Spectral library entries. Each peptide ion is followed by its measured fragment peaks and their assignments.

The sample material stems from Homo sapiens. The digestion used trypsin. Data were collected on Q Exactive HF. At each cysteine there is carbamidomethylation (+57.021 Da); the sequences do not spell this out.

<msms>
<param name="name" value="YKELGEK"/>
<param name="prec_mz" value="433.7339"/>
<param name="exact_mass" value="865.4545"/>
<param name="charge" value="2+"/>
<moz>101.108 102.055 110.072 112.076 119.050 120.081 128.107 129.102 130.086 134.637 136.076 147.113 173.129 175.120 185.165 187.071 197.129 201.122 207.113 208.495 215.138 218.150 225.123 226.154 239.114 240.133 247.107 247.144 258.144 265.117 275.138 276.154 286.138 290.114 292.165 300.155 303.174 315.163 333.176 340.161 343.690 352.205 372.262 411.227 413.212 421.211 424.717 428.289 446.261 526.296 538.261 539.280 547.333 557.293 565.345 574.359 575.303 654.396 655.395 666.393 703.400 720.344 738.353 767.441</moz>
<intensity>2 5 10 4 2 15 4 100 18 1 56 22 8 7 2 5 1 2 1 2 2 4 2 2 1 5 2 5 4 3 4 2 1 8 4 1 1 1 13 2 7 6 2 1 1 4 1 15 13 1 4 1 1 16 2 2 34 1 1 5 18 2 4 4</intensity>
<ion>"imm K" "imm E" "" "" "" "" "" "y1-H2O" "y1-NH3" "" "imm Y" "y1" "" "" "" "internal GE" "" "" "" "" "" "" "" "" "" "" "" "" "y2-H2O" "" "b2-NH3" "y2" "" "" "b2" "internal ELG" "" "y3-H2O" "y3" "" "y6-NH3++" "y6++" "" "" "" "b3" "" "" "y4" "" "" "" "" "y5-H2O" "" "" "y5" "" "" "" "y6" "b6" "" ""</ion>
</msms>
Confidence: 0.90